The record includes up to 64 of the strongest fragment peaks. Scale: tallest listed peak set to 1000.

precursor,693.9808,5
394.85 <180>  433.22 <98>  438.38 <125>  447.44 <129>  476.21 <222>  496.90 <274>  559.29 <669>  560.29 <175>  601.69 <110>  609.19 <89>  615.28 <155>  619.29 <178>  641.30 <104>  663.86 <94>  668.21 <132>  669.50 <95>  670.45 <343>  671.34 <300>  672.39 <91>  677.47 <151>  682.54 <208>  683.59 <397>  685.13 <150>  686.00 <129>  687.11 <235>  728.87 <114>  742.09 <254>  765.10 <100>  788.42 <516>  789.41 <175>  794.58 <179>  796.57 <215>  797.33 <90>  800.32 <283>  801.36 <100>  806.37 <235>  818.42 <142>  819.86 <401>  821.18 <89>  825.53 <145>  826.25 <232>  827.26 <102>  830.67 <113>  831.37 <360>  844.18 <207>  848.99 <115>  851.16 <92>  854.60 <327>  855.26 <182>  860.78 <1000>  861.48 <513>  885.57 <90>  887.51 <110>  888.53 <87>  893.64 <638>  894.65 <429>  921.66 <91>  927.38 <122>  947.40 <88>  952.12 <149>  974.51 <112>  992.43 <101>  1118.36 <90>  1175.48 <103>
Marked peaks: 559.29: y5 | 788.42: y7 +TQ | 394.85: y7++ | 887.51: y8 +V | 670.45: y12++ | 447.44: b9++ | 992.43: b10 +V | 496.90: b10++ | 765.10: b15++ | 860.78: b24+++ | 974.51: b10-H2O | 893.64: b25+++ or b9 | 560.29: y5 13C | 789.41: y7 13C
Call: EHAAELGNAVPTKPILFLKPTTSYVTQGQNIK
Probability correct: 0.90
Modified residues: none
Calculated monoisotopic mass: 3464.8668 Da
Intensity explained: 34%
Cleavages seen: 7 of 31
Order not shown by the fragments: E1-A9, P11-I15, L16-P20, T21-Y24, T26-Q27, G28-K32

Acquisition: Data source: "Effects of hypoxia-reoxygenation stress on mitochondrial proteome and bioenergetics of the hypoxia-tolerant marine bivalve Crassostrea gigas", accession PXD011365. Biological source: Magallana gigas. Sample conditions: material: gill mitochondria; extract: phosphoprotein-enriched mitochondrial proteins. The proteins underwent trypsin digestion. The fragment scans are low resolution (about ±0.5 m/z).